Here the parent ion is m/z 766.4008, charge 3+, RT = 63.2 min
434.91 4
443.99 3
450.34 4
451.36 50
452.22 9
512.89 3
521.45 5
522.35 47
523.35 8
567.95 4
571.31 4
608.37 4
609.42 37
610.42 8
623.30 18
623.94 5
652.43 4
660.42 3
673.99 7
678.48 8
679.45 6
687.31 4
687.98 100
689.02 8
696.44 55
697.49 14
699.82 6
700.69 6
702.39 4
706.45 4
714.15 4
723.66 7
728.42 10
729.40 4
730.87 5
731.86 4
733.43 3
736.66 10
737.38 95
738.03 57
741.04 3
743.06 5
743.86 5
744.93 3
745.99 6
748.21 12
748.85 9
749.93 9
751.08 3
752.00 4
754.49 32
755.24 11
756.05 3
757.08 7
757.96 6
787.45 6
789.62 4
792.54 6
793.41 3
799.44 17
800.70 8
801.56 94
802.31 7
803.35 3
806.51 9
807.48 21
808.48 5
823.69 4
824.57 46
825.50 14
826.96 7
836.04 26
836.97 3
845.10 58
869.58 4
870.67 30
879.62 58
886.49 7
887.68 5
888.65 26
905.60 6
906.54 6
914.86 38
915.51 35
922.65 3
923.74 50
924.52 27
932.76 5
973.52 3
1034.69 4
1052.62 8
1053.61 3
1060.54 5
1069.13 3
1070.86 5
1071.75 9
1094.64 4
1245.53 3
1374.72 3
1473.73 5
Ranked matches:
1. [+304.2071]-EHEVSSSGQEVQSSAK[+304.2071] - 0.99
Molecular formula: C83[13C]14H159N23[15N]4O36
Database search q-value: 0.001
From protein: Keratin, type I cytoskeletal 9 (KRT9, P35527)
Position in protein: 353-368
Taxon: Homo sapiens
Order not fixed by the main ion series: E1-H2, E3-S5, G8-Q9
Interpreted peaks:
y1	451.36
y2	522.35
y3	609.42
y4	696.44
y5	824.57
y7	1052.62
y11(2+)	706.45
b2	571.31
b5	886.49
b6	973.52
b7	1060.54
b9(2+)	623.30
b10	1374.72
b10(2+)	687.98
b11	1473.73
b11(2+)	737.38
b12(2+)	801.56
b13(2+)	845.10
b14(2+)	888.65
y4-H2O	678.48
y5-H2O	806.51
y5-NH3	807.48
y6-H2O	905.60
y6-NH3	906.54
b11-H2O(2+)	728.42
b13-H2O(2+)	836.04
b14-H2O(2+)	879.62
b4 or y13(2+)	799.44
y1+i	452.22
y2+i	523.35
y3+i	610.42
y4+i	697.49
y5-NH3+i	808.48
y5+i	825.50
b5+i	887.68
y7+i	1053.61

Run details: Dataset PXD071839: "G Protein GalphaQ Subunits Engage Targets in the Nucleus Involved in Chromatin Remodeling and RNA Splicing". This sample is of Homo sapiens origin. Recorded for this sample: strain: HEK293A; material: cells; extract: streptavidin pulldown of biotinylated proteins; multiplexed conditions: Galphaq(Q209L)-TurboID, Galphaq(wild type)-TurboID, TurboID-CaaX control. The digesting enzyme was trypsin. Acquired on Orbitrap Fusion with CID. Fragment tolerance: 0.5 m/z.